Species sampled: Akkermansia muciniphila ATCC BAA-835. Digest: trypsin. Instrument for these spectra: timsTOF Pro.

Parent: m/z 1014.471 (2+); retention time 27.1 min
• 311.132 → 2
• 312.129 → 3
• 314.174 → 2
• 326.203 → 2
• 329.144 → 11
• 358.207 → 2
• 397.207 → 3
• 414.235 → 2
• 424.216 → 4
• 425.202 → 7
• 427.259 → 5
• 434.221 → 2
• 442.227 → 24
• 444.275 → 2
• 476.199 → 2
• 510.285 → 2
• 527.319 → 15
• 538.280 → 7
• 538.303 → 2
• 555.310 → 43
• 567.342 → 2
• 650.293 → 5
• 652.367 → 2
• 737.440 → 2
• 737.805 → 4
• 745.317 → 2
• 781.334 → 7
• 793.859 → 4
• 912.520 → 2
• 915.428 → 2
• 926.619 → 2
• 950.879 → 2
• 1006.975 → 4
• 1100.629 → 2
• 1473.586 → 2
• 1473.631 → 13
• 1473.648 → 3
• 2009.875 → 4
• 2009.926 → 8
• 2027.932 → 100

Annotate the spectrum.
{"y(3)": 434.221, "y(5)": 650.293, "y(6)": 781.334, "y(12)": 1473.631, "y(13)++": 793.859, "b(3)": 329.144, "b(4)": 442.227, "b(5)": 555.310, "b(6)": 652.367, "b(8)": 912.520, "y(8)-H2O++": 476.199, "b(3)-H2O": 311.132, "b(4)-H2O": 424.216, "b(4)-NH3": 425.202, "b(5)-NH3": 538.280, "a(4)": 414.235, "a(5)": 527.319, "precursor": 2027.932}

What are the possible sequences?
QAELLPIFM(+15.99)GMMTDMQR (confidence 0.85); else QAELLPIFMGM(+15.99)MTDMQR (confidence 0.10)

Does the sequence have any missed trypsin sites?
No missed sites.

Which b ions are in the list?
b3, b4, b5, b6 and b8.

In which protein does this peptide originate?
Mucin-associated surface protein (MASP) (Amuc_0866, B2UQG4), residues 120 to 136.

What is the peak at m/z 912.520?
The ion b(8) gives the peak at m/z 912.520; it corresponds to the first 8 residues (QAELLPIF), charge 1+.